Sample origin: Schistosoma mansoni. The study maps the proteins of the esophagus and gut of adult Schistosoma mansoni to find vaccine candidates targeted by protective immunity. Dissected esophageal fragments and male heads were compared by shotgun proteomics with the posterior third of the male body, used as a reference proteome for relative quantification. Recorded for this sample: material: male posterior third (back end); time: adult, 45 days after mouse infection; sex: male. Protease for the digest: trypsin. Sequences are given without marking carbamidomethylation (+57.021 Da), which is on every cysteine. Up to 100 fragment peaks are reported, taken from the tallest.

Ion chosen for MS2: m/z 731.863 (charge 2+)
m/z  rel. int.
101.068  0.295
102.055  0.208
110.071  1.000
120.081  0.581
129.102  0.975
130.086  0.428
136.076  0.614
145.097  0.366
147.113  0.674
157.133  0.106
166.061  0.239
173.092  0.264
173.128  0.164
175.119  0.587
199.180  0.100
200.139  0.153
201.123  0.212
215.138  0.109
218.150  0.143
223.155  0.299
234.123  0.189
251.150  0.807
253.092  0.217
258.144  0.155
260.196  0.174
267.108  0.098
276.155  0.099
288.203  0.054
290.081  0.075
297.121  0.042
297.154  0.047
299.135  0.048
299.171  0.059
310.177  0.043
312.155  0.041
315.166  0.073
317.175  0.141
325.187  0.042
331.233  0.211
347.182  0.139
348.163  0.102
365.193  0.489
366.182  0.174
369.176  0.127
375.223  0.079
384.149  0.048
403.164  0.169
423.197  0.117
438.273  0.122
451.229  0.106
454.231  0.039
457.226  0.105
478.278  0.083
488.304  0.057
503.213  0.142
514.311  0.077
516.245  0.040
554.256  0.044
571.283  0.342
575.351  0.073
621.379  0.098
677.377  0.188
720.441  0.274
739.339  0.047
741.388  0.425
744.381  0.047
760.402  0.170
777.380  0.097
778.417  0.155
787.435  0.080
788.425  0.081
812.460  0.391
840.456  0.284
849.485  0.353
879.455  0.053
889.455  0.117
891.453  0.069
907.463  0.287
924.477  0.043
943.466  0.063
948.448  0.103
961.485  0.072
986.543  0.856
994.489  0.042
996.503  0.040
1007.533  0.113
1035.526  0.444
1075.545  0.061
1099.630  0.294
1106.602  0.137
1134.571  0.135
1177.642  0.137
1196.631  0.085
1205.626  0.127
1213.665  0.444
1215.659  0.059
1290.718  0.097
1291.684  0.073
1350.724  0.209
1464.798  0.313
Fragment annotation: imm. E (102.055) | y(1)-H2O (129.102) | y(1)-NH3 (130.086) | a(2) (145.097) | y(1) (147.113) | b(2) (173.092) | y(2)-H2O (258.144) | y(2) (276.155) | b(4)-H2O (299.135) | y(3) (375.223) | y(4) (488.304) | y(6) (777.380) | y(9) (1075.545)
Plausible peptides:
1. TAGSANALCELVEK: fairly high, 90%
Modified residues: only the fixed ones | Formula: C60H103N17O23S | Monoisotopic mass: 1461.7133 Da | Backbone bonds with an ion: 7 of 13 | From protein: COP9 signalosome complex subunit 3 (A0A5K4FDN4) | Taxon: Schistosoma mansoni | Measured neutral mass: 1461.711 Da | Residues whose order the peaks leave open: T1-A2, G3-A5, N6-L8, C9-E10
Further peaks fit a co-eluting peptide: LHNIHEVFSVLR [z=2] - y(1) (175.119) | b(2) (251.150) | y(2) (288.203) | b(3) (365.193) | b(4) (478.278) | y(6) (720.441) | b(6) (744.381) | y(7) (849.485) | y(8) (986.543) | y(9) (1099.630) | y(10) (1213.665) | y(11) (1350.724)